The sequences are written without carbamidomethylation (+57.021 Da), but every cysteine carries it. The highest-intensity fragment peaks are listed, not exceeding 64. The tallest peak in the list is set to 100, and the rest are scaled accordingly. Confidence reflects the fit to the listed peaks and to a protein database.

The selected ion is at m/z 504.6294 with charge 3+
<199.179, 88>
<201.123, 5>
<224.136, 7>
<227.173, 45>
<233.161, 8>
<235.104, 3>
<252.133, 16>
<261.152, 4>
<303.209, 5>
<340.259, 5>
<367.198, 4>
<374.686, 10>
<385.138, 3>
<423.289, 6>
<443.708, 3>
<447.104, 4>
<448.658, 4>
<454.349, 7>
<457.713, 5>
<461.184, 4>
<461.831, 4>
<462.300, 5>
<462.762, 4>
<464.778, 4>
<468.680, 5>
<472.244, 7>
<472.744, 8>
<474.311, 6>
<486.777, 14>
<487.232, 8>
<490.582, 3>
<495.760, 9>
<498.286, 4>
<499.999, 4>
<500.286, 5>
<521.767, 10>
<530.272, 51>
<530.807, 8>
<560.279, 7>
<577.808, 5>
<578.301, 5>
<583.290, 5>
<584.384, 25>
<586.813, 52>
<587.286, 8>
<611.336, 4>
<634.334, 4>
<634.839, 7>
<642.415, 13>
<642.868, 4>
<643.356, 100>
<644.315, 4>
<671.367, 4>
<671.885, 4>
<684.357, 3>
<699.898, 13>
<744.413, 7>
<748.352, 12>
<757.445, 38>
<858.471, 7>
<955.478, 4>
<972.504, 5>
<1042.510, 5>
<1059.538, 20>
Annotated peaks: 584.384 [y5], 744.413 [y6 +C], 858.471 [y7 +N], 972.504 [y8 +N], 1059.538 [y9 +S], 530.272 [y9++], 586.813 [y10++ +I], 643.356 [y11++ +I], 699.898 [y12++ +I], 227.173 [b2 +LI], 340.259 [b3 +I], 955.478 [y8-NH3], 1042.510 [y9-NH3], 577.808 [y10-H2O++], 578.301 [y10-NH3++], 634.839 [y11-NH3++], 199.179 [a2], 201.123 [int(IS)]
Possible sequences:
* LIIISNNCPALRK [very high]
Modified residues: only the fixed ones; Elemental formula: C66H118N20O18S; Calculated monoisotopic mass: 1510.8654 Da; Cleavages seen: 8 of 12; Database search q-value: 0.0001; Protein match: Ribosomal protein RPL30 (RPL30, A0A125YGX9); Precursor neutral mass: 1510.866 Da; Order not shown by the fragments: P9-K13

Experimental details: The sample analysed here came from Toxoplasma gondii ME49. Sample details: extract: streptavidin enrichment of biotinylated proteins, in-gel tryptic digest. Peptides were produced with trypsin as the protease.